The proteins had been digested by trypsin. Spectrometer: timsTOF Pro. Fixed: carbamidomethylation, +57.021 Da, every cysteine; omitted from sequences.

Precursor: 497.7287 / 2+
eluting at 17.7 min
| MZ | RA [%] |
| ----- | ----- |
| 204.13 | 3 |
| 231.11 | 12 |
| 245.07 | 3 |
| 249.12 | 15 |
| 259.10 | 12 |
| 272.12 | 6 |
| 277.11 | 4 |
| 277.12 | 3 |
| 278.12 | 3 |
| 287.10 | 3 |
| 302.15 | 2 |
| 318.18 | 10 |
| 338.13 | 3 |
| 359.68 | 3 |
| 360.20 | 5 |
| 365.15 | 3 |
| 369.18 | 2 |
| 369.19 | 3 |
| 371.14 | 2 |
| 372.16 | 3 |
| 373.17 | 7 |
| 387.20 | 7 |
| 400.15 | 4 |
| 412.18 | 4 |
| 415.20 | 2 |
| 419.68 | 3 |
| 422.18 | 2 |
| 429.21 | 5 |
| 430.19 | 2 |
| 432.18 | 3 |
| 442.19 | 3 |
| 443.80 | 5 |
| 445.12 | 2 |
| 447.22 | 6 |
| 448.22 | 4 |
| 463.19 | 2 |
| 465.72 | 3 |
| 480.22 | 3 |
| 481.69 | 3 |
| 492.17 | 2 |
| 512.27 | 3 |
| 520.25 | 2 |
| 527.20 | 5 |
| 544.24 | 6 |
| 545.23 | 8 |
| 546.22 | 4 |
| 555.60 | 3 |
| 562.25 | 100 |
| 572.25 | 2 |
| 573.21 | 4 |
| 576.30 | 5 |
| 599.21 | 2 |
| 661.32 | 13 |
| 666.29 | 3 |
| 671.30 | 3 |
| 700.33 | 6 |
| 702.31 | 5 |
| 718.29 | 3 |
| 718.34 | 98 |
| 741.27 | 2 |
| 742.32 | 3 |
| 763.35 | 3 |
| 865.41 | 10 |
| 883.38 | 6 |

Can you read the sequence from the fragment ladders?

The precursor sits at m/z 497.7287 with charge 2+, so the neutral mass is 993.443 Da.

The y-ion series, read from the C-terminus, with a start of 19.018 (water plus a proton):
y2 204.13: +185.11 = a gap that could be G + K
y3 318.18: +114.05 = N
y4 447.22: +129.04 = E
y5 562.25: +115.03 = D
y6 661.32: +99.07 = V
y7 718.34: +57.02 = G
y8 865.41: +147.07 = F
MH+ - last y ion: 129.04 = E

The steps fix EFGVDEN[185.11], where a mass stands for residues that they leave open.

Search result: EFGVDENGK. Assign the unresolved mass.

185.11: GK, 185.116 by calculation
Total: 993.440 Da calculated, 993.443 Da from the precursor.

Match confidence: 0.99
Ions assigned: 204.13 (y2), 318.18 (y3), 447.22 (y4), 562.25 (y5), 661.32 (y6), 718.34 (y7), 359.68 (y7++), 865.41 (y8), 277.12 (b2), 429.21 (y4-H2O), 430.19 (y4-NH3), 544.24 (y5-H2O), 545.23 (y5-NH3), 700.33 (y7-H2O), 259.10 (b2-H2O), 415.20 (b4-H2O), 249.12 (a2), 272.12 (int(GVD))